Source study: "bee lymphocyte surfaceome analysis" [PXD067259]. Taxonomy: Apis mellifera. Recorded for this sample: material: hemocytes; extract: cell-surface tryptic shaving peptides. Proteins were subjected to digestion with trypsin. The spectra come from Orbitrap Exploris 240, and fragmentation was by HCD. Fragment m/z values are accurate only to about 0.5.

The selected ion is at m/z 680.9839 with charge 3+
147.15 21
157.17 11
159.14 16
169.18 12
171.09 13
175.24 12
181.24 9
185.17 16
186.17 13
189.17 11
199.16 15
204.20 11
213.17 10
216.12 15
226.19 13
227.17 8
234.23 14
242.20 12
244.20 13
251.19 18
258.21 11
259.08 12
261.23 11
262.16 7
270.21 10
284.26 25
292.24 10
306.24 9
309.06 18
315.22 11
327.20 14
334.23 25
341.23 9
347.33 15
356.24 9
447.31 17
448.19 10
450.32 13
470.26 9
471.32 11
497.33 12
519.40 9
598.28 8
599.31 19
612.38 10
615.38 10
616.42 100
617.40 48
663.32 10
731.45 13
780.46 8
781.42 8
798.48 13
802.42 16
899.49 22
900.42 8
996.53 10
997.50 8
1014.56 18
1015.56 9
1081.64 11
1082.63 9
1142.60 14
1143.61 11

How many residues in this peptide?
The peptide has 18 residues.

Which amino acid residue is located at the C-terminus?
Lysine [K].

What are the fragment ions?
y1 +K = 147.15; y2 +N = 261.23; y5 +SGN = 519.40; y6 +P = 616.42; y7 +D = 731.45; b8 = 1014.56; y2-NH3 = 244.20; y6-NH3 = 599.31; b2-H2O = 199.16; b3-H2O = 327.20; b8-H2O = 996.53; a2 = 189.17; y9++ or b7++ = 450.32; y8 or b6 = 802.42; y9 or b7 = 899.49; y11 or b9 = 1142.60; imm(W) = 159.14; y6 13C = 617.40; b8 13C = 1015.56

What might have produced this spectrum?
#1 ESQWDRPDKPADPSGNNK | very high, 99%

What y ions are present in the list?
y1, y2, y5, y6 and y7.

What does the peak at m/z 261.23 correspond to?
At m/z 261.23 the ion is y2, which denotes the last 2 residues (NK), charge 1+.

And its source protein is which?
Peptidyl-prolyl cis-trans isomerase (LOC551817, A0A7M7TFX4), residues 30 to 47.

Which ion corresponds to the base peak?
The identity of the m/z 616.42 peak is y6: the last 6 residues (PSGNNK), charge 1+.